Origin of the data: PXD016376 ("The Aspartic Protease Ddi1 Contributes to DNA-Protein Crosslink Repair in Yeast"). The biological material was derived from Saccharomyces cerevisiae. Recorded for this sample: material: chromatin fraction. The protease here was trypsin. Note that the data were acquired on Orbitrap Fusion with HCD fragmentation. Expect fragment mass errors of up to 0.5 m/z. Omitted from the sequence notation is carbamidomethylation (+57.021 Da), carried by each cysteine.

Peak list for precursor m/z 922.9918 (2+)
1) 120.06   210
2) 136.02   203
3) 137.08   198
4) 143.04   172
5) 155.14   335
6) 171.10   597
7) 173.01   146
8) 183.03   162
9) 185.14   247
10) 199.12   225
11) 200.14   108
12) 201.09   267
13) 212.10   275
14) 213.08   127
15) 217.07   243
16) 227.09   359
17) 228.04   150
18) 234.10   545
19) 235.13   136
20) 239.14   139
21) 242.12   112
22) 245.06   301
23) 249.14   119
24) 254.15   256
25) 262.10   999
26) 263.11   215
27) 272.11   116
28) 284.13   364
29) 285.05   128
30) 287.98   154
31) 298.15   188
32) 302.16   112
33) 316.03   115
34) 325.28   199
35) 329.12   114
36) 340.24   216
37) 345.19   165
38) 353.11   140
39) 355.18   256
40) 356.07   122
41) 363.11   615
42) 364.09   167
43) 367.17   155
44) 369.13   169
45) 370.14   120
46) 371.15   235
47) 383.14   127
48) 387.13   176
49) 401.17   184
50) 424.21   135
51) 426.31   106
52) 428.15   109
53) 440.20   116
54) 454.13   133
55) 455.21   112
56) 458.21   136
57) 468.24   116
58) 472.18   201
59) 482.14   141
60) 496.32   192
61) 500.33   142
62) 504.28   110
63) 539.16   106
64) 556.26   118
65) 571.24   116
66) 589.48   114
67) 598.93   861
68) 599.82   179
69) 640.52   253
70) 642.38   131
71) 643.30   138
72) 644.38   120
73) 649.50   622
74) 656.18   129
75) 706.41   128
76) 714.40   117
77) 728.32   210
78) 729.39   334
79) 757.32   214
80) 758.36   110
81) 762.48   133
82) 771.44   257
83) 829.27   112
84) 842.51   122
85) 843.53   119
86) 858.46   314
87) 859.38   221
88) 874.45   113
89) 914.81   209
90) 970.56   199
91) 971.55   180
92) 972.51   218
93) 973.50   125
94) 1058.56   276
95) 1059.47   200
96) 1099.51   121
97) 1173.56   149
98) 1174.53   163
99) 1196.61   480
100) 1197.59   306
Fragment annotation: imm. F 120.06, a(2) 143.04, y(1) 155.14, b(2) 171.10, y(2) 254.15, b(3) 284.13, b(4)-H2O 353.11, y(3) 367.17, b(4) 371.15, b(5)-H2O 482.14, y(4) 496.32, b(5) 500.33, b(6) 571.24, y(5) 643.30, y(6) 757.32, y(6) isotope 758.36, y(7) 858.46, y(7) isotope 859.38, b(9) 874.45, y(8) 971.55, y(9) 1058.56, y(9) isotope 1059.47, y(10) 1173.56
Leading candidate: VALSEATDSLTNFELVK[Label:13C(6)15N(2)] 0.99
Modifications: a heavy SILAC label on K17
Elemental formula: C75[13C]6H133N17[15N]2O29
Calculated mass: 1843.9659 Da
Precursor error: +1.7 ppm
Intensity explained: 24%
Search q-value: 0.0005
Protein's organism: Saccharomyces cerevisiae